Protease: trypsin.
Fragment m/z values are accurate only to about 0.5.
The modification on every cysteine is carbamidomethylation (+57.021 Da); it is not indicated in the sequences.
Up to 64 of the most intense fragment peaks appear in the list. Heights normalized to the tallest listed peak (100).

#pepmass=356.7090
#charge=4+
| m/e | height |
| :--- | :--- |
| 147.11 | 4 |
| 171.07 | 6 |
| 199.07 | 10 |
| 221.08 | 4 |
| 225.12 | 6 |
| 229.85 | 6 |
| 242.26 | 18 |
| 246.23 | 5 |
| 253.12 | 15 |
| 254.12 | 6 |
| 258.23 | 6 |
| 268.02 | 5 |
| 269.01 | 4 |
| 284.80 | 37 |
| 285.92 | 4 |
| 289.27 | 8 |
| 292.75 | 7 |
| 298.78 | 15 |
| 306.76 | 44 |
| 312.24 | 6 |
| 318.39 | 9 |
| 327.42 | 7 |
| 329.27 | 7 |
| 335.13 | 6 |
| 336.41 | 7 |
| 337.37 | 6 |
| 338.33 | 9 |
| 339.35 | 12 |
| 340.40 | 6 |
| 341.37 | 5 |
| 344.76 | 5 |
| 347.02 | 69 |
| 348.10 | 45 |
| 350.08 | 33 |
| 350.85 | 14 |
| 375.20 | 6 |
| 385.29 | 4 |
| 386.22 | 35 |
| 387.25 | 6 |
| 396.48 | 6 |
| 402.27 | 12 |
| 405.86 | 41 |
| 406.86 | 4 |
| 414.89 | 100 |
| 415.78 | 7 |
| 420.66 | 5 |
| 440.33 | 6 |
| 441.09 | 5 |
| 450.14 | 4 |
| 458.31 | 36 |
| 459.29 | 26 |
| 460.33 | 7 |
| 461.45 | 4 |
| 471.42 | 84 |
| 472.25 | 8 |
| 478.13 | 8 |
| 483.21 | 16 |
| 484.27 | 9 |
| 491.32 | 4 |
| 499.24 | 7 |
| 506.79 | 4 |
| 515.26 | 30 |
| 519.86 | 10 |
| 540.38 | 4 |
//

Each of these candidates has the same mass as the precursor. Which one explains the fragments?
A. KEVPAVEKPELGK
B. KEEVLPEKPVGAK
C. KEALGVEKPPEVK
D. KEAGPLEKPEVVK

D
Matched ions (b and y): 6 for A, 7 for B, 12 for C and 17 for D.

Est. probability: 99%
Identified fragments:
  414.89 y7 2+
  471.42 y8 2+
  347.02 y9 3+
  386.22 b4
  350.08 y6 2+
  242.26 b5 2+
  483.21 b5
  298.78 b6 2+
  519.86 y9 2+
  329.27 b3
  387.25 b4 M+1
  258.23 b2
  246.23 y2
  147.11 y1